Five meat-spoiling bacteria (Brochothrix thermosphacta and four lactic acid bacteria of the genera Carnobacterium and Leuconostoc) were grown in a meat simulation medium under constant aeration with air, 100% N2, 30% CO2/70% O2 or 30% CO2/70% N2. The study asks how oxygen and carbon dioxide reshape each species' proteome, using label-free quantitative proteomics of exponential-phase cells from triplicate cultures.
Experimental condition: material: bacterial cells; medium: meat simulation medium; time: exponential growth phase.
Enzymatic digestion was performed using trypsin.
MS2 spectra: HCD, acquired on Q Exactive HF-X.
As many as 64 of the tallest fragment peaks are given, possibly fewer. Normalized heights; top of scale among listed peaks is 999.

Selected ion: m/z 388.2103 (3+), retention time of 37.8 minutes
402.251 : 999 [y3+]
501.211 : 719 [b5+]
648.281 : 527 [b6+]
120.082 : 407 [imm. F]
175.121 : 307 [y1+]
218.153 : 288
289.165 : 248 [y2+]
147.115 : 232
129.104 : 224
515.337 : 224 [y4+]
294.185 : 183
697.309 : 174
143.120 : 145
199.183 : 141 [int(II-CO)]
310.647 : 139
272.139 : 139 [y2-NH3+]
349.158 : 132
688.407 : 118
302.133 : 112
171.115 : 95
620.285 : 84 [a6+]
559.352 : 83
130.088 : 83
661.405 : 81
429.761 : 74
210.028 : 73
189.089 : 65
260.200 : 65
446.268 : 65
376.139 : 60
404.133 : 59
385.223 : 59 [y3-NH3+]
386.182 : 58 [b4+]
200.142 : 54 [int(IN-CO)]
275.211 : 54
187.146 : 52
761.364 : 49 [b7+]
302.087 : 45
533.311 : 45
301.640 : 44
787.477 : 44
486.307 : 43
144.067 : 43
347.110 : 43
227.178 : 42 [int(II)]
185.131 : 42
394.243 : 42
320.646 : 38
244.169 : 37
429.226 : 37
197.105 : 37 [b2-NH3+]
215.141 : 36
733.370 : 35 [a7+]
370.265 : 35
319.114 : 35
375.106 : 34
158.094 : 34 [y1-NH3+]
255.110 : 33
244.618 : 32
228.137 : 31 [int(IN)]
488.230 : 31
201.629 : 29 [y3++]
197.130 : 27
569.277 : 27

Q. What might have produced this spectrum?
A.
- GRGDDFIINR (confidence 99%)

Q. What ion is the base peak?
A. Identity of m/z 402.251: y3+ - the last 3 residues (INR), charge 1+.

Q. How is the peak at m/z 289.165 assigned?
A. The ion observed at m/z 289.165 is y2+. It represents the last 2 residues (NR), charge 1+.

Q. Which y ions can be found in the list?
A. y1, y2, y3 and y4.

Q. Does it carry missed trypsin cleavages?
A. 1 found, after R2.